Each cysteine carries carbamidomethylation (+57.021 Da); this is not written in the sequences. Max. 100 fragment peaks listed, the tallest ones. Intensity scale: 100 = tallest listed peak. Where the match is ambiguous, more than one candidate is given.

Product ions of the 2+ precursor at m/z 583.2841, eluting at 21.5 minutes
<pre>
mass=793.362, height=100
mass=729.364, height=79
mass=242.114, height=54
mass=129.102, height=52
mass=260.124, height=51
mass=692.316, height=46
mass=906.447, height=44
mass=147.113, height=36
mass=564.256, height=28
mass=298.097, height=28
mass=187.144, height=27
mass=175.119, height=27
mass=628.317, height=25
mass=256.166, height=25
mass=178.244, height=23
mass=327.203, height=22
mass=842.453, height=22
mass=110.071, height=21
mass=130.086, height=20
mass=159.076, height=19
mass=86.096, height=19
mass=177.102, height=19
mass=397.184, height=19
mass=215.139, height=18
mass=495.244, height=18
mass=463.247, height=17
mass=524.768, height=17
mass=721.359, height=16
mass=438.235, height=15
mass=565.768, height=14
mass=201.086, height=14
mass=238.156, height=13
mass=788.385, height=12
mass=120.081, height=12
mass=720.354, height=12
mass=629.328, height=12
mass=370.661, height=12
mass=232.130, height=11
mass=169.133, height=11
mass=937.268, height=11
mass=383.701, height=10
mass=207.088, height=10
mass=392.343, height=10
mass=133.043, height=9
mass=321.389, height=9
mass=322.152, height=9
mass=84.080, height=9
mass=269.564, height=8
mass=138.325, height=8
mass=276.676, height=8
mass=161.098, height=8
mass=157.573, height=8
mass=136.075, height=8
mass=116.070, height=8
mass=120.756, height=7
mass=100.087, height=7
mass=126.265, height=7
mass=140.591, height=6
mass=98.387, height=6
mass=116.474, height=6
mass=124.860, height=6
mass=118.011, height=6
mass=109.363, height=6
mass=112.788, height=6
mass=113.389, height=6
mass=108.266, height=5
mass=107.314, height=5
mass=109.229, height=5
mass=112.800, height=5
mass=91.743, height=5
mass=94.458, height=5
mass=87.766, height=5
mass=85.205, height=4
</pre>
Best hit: TGTLTQNQM[Oxidation]R (99%)
Modified residues: oxidation on M9 | Chemical formula: C45H80N16O18S | Cleavages seen: 7 of 9 | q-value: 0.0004 | Measured neutral mass: 1164.554 Da | Stretches of unproven order: T1-G2, N7-Q8
Peaks accounted for: {"y6+": 793.36, "y6-CH4SO+": 729.36, "b3-H2O+": 242.11, "b3+": 260.12, "y5+": 692.32, "y7+": 906.45, "y4+": 564.26, "y1+": 175.12, "y5-CH4SO+": 628.32, "y7-CH4SO+": 842.45, "b2+": 159.08, "immonium L/I": 86.10, "y6++": 397.18, "y8-H2O++": 495.24, "a3+": 232.13, "y2+": 322.15}

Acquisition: The origin of the sample is Prevotella intermedia ATCC 25611 = DSM 20706. Conditions of this sample: strain: ATCC 25611. Enzymatic digestion was performed using trypsin. The instrument in this experiment was Orbitrap Fusion Lumos; ions were fragmented by HCD.